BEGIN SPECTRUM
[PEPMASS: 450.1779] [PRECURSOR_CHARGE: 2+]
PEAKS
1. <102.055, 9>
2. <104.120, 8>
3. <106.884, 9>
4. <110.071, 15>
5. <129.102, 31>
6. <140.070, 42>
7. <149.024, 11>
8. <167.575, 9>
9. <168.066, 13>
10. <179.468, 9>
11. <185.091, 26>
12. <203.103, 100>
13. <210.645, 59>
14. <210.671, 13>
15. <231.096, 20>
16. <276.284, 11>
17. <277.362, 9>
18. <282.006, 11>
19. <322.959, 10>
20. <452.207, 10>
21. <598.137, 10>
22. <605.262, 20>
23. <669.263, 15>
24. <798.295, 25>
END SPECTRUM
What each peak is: y5 669.26, y6 798.30, b2 231.10, y1-H2O 129.10, y5-CH4SO 605.26, a2 203.10, E immonium 102.06
Possible identities:
1. TEEDM[+15.9949]MK 0.45
2. TEEDMM[+15.9949]K 0.45
Localization is not certain.
Species: Bacillus subtilis

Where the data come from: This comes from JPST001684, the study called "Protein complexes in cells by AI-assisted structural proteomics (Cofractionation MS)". The material is from Bacillus subtilis subsp. subtilis str. 168. The sample: strain: 168. Proteins were subjected to digestion with trypsin. The mass spectrometer used for acquisition was Q Exactive.